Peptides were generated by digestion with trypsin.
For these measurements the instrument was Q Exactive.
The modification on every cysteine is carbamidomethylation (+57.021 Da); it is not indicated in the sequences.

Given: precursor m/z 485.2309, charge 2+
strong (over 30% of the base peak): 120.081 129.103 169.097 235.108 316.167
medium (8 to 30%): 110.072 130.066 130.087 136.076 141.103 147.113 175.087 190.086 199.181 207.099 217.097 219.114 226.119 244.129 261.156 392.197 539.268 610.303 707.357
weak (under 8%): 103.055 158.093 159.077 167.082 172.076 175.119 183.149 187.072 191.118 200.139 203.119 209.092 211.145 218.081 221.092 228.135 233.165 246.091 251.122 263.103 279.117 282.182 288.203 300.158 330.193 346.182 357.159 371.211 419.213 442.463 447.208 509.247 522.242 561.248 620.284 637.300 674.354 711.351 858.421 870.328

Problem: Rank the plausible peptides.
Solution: DFPAFMNK
Match confidence: 99%

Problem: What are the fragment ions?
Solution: 235.108 a2, 120.081 imm. F, 169.097 internal PA, 316.167 internal FPA, 129.103 y1-H2O, 261.156 y2, 707.357 y6, 141.103 internal PA-CO, 610.303 y5, 539.268 y4, 392.197 y3, 147.113 y1, 244.129 y2-NH3, 219.114 internal AF, 130.087 y1-NH3, 251.122 internal FM-CO, 279.117 internal FM, 191.118 internal AF-CO, 447.208 internal PAFM, 246.091 internal MN, 263.103 b2, 561.248 internal PAFMN, 522.242 y4-NH3